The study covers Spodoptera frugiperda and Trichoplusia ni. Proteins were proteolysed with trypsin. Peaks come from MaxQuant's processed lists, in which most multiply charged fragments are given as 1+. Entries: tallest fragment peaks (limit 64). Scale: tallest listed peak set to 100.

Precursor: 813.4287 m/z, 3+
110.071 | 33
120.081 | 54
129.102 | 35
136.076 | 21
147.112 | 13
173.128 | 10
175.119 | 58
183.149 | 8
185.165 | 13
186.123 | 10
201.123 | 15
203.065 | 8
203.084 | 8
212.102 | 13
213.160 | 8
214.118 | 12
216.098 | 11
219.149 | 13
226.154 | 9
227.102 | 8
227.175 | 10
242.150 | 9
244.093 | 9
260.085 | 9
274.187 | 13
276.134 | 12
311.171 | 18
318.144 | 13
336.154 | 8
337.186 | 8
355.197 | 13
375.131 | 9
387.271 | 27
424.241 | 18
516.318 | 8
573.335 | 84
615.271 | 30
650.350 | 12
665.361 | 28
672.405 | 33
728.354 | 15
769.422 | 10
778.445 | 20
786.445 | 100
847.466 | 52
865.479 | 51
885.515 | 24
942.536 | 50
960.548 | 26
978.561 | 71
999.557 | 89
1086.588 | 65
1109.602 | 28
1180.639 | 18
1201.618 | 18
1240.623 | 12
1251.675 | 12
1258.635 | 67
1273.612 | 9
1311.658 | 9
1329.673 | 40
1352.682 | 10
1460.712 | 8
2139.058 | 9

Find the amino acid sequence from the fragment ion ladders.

The precursor m/z of 813.4287 at charge 3+ translates to a neutral mass of 2437.264 Da.

Take water plus a proton (19.018) as the start and read the y series from the C-terminus:
y1 175.119: +156.101 = R
y2 274.187: +99.068 = V
y3 387.271: +113.084 = L/I
y4 516.318: +129.047 = E
y5 573.335: +57.017 = G
y6 672.405: +99.070 = V
y7 786.445: +114.040 = N
y8 885.515: +99.070 = V
y9 942.536: +57.021 = G
y10 999.557: +57.021 = G
y11 1086.588: +87.031 = S
y12 1201.618: +115.030 = D
y13 1258.635: +57.017 = G
y14 1329.673: +71.038 = A
y15 1460.712: +131.039 = M
Step from the final y ion to the whole peptide (MH+): 977.56 = a gap, left open

With a proton (1.007) as the starting point, the b ladder from the N-terminus reads:
b2 226.154: +225.147 = a gap, perhaps K + P
b3 355.197: +129.043 = E
b 665.361: +310.164 = a gap, left open
b 778.445: +113.084 = L/I
b 865.479: +87.034 = S
b 978.561: +113.082 = L/I
b 1109.602: +131.041 = M
b 1180.639: +71.037 = A
b 1352.682: +172.043 = a gap, perhaps D + G

Partial sequence: [gap 225.147]E[gap 310.164]LSLMAGDSGGVNVGELVR. L stands for leucine or isoleucine, which have the same mass.

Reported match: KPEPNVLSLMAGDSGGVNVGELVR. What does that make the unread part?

225.147 = KP (calculated 225.148)
310.164 = PNV (calculated 310.164)
Total: 2437.264 Da calculated, 2437.264 Da from the precursor.

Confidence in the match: almost certain
Fragment annotation: internal LS-CO at 173.128, y1+ at 175.119, internal VL-CO at 185.165, internal NV-CO at 186.123, internal LS at 201.123, internal DS at 203.065, internal MA at 203.084, internal PN at 212.102, internal VL at 213.160, internal NV at 214.118, b2+ at 226.154, internal PE at 227.102, internal AGD at 244.093, y2+ at 274.187, internal PNV at 311.171, b3-H2O+ at 337.186, b3+ at 355.197, internal MAGD at 375.131, y3+ at 387.271, b8-H2O++ at 424.241, y4+ at 516.318, y5+ at 573.335, internal PEPNVL at 650.350, b6+ at 665.361, y6+ at 672.405, y7-NH3+ at 769.422, b7+ at 778.445, y7+ at 786.445, b8-H2O+ at 847.466, b8+ at 865.479, y8+ at 885.515, y9+ at 942.536, b9-H2O+ at 960.548, b9+ at 978.561, y10+ at 999.557, y11+ at 1086.588, b10+ at 1109.602, b11+ at 1180.639, y12+ at 1201.618, y13-H2O+ at 1240.623, y13+ at 1258.635, y14-H2O+ at 1311.658, y14+ at 1329.673, b13+ at 1352.682, y15+ at 1460.712